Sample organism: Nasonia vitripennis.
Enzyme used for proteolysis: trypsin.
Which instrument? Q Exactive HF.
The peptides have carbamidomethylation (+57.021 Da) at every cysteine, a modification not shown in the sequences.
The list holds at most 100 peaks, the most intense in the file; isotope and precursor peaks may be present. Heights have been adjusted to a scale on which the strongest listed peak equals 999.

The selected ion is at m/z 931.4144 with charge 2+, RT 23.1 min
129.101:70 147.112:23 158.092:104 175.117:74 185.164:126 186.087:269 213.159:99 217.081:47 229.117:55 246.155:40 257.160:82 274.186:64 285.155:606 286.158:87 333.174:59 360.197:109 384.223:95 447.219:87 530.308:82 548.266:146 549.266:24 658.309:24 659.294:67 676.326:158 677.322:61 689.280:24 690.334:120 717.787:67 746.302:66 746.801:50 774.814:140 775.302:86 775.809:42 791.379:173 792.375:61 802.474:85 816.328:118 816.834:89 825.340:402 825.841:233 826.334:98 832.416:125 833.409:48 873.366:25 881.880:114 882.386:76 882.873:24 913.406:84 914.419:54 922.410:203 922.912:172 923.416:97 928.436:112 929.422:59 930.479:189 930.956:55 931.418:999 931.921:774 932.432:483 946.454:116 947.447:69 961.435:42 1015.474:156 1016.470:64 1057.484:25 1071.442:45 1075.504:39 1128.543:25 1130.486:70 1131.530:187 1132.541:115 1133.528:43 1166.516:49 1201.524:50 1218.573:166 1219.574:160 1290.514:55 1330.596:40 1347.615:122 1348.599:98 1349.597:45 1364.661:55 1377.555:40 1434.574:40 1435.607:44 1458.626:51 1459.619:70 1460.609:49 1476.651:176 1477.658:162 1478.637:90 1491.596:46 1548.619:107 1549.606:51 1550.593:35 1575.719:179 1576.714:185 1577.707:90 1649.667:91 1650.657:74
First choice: VLTGGGSCDSHTCGINAR
Posterior probability: 0.99
Modified residues: only the fixed ones
Theoretical neutral mass: 1860.8207 Da
Backbone bonds with an ion: 16 of 17
Taxon: Nasonia vitripennis
Neutral mass: 1860.814 Da
Assigned peaks:
m/z 158.092: y1-NH3+
m/z 175.117: y1+
m/z 185.164: a2+
m/z 213.159: b2+
m/z 246.155: y2+
m/z 360.197: y3+
m/z 530.308: y5+
m/z 689.280: y12++
m/z 690.334: y6+
m/z 717.787: y13++
m/z 746.302: y14++
m/z 746.801: y14++ isotope
m/z 774.814: y15++
m/z 791.379: y7+
m/z 816.328: y16-H2O++
m/z 816.834: y16-H2O++ isotope
m/z 825.340: y16++
m/z 825.841: y16++ isotope
m/z 873.366: y17-NH3++
m/z 881.880: y17++
m/z 882.386: y17++ isotope
m/z 922.410: p-H2O++
m/z 922.912: p-H2O++ isotope
m/z 923.416: p-H2O++ 2nd isotope
m/z 928.436: y8+
m/z 931.418: p++
m/z 931.921: p++ isotope
m/z 1015.474: y9+
m/z 1016.470: y9+ isotope
m/z 1071.442: b11+
m/z 1130.486: y10+
m/z 1290.514: y11+
m/z 1377.555: y12+
m/z 1434.574: y13+
m/z 1491.596: y14+
m/z 1548.619: y15+
m/z 1649.667: y16+
m/z 1650.657: y16+ isotope
Likely also present: NAVVEESGQNGVQTNGEK, charge 2, m/z 930.44; its peaks: y1+ 147.112, b2+ 186.087, b3+ 285.155, y3+ 333.174, b4+ 384.223, y4+ 447.219, y5+ 548.266, y6+ 676.326, y8+ 832.416, b9+ 914.419, y9+ 946.454, y11+ 1131.530, y14+ 1476.651, y15+ 1575.719